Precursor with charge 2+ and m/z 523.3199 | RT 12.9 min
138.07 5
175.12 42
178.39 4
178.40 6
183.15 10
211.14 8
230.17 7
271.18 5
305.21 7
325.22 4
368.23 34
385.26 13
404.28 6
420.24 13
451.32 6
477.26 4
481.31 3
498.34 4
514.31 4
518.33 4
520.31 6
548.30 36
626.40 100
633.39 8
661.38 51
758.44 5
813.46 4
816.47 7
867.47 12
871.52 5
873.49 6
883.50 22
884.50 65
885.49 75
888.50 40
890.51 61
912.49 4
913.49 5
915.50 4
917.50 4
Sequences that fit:
- [TMTpro]-DGALPLR (99%)
Modified residues: a TMTpro tag on the N-terminus; Elemental formula: C40[13C]7H81N11[15N]2O13; Explained intensity: 51%; Cleavages seen: 6 of 6; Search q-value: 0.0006; Taxon: Saccharomyces cerevisiae; Neutral mass: 1044.625 Da; Order not shown by the fragments: none
Peak assignments:
175.12	y1
183.15	internal-LP-CO
211.14	internal-LP
271.18	y2-NH3
305.21	intact tag
368.23	y3-NH3
385.26	y3
420.24	b1
477.26	b2
481.31	y4-NH3
498.34	y4
514.31	parent-H2O²⁺
520.31	a3
548.30	b3
626.40	y6
633.39	a4
661.38	b4
758.44	b5
871.52	b6

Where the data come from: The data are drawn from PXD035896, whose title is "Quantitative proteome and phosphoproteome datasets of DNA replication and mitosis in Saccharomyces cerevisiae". The material is from Saccharomyces cerevisiae. Sample conditions: strain: W303; material: cells; genotype: wild type; medium: YEPD (yeast extract, peptone, glucose); method: TMT isobaric labelling. The digestion used trypsin. Note that fragmentation was by HCD.